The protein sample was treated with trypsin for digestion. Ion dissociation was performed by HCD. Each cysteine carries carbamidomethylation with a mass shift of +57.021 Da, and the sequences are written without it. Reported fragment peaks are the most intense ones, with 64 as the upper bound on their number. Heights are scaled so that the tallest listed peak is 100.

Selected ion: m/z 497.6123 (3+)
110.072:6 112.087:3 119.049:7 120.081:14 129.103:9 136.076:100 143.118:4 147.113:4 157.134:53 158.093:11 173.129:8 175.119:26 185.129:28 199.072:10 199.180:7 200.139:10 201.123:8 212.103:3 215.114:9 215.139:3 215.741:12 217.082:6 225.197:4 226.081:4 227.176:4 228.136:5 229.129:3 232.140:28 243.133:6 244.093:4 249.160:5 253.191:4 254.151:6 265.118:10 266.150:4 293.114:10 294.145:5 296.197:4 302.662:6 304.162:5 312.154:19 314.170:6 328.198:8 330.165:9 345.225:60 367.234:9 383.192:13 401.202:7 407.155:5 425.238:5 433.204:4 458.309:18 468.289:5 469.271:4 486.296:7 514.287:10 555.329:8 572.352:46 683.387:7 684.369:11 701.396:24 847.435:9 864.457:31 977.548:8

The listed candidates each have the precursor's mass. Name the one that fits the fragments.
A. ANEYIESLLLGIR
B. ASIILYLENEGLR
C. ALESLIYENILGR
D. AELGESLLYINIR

ALESLIYENILGR, labeled C.

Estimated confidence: firm
Peak annotations: imm. Y = 136.08, y3 = 345.23, a2 = 157.13, y5 = 572.35, y7 = 864.46, y2 = 232.14, b2 = 185.13, y1 = 175.12, y6 = 701.40, int. LES-H2O = 312.15, y4 = 458.31, b4-H2O = 383.19, y6-NH3 = 684.37, y1-NH3 = 158.09, int. NI-CO = 200.14, b5 = 514.29, int. ES-H2O = 199.07, int. YE-CO = 265.12, int. YE = 293.11, y7-NH3 = 847.44, y2-NH3 = 215.11, int. LES = 330.17, int. SL = 201.12, y8 = 977.55, y3-NH3 = 328.20, y5-NH3 = 555.33, int. SL-CO = 173.13, b4 = 401.20, a5 = 486.30, int. LI-CO = 199.18, y6-H2O = 683.39, int. ES = 217.08, b3 = 314.17, int. LE = 243.13, int. NI = 228.14, int. YEN = 407.16, int. LI = 227.18, int. EN = 244.09, int. EN-H2O = 226.08, imm. R-NH3 = 112.09, int. LE-CO = 215.14